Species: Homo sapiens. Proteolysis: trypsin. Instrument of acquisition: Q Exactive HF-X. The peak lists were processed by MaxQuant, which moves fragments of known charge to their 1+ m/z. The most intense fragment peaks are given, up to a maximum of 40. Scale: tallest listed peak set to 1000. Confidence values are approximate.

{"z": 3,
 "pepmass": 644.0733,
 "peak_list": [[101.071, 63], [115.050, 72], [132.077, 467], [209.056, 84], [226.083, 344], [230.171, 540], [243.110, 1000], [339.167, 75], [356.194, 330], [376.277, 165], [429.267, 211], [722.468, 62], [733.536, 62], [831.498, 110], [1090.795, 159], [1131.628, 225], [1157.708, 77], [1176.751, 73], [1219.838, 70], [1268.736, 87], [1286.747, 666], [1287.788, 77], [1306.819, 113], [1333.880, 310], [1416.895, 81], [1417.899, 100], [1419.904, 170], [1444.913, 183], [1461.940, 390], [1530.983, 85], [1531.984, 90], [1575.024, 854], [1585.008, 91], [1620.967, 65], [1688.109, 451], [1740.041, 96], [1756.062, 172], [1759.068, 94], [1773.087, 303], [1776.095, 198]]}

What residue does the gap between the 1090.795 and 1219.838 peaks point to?
Taking the difference yields 129.043, in agreement with glutamate (E), residue mass 129.043.

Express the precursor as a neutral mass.
That works out to 1929.198 Da: (m/z − 1.00728) × 3.

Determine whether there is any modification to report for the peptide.
Yes, report a TMT 6/10/11-plex tag on K8, a TMT 6/10/11-plex tag on K9 and a TMT 6/10/11-plex tag on K10.

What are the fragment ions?
| m/z | ion |
|---|---|
| 376.277 | y1 |
| 733.536 | y2 |
| 1090.795 | y3 |
| 1219.838 | y4 |
| 1333.880 | y5 |
| 1461.940 | y6 |
| 1575.024 | y7 |
| 1688.109 | y8 |
| 243.110 | b2 |
| 356.194 | b3 |
| 1444.913 | y6-17 |
| 722.468 | y6-18(2+) |
| 226.083 | b2-17 |
| 339.167 | b3-17 |
| 101.071 | immonium Q |
| 230.171 | intact tag |

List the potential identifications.
NQILQNEK[TMT6plex]K[TMT6plex]K[TMT6plex]
P(correct): 99%
Other possibilities: -

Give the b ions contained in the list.
b2 and b3.

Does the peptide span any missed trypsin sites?
2; cleavage was missed after K8 and K9.